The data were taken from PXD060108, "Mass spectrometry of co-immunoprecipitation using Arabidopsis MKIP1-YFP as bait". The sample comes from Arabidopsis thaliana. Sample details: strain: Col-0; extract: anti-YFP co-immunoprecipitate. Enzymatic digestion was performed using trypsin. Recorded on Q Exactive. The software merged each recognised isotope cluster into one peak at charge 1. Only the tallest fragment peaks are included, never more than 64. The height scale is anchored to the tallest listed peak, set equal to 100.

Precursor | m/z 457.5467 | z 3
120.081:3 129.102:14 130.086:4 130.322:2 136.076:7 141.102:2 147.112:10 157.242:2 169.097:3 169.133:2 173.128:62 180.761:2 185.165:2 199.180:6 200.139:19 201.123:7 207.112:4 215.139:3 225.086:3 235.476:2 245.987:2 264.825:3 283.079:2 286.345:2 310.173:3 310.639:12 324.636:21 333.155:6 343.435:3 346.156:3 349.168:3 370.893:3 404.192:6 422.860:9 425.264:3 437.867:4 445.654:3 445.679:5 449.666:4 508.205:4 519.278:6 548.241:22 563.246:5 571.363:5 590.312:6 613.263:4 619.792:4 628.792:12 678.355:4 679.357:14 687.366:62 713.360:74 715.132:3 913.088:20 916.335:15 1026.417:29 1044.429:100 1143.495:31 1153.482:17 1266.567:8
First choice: NLVPGEAVYNEK, carrying a calcium ion in place of two protons (+37.947 Da) at an undetermined site (prob. 0.40)
Assigned peaks: y9 (1044.43); y10 (1143.50); y9-H2O (1026.42); a2 (200.14); y1-H2O (129.10); y11^2+ (628.79); y1 (147.11); Y immonium (136.08); y7^2+ (445.68); y10-H2O^2+ (563.25); y1-NH3 (130.09); y11-H2O^2+ (619.79); b3-NH3 (310.17)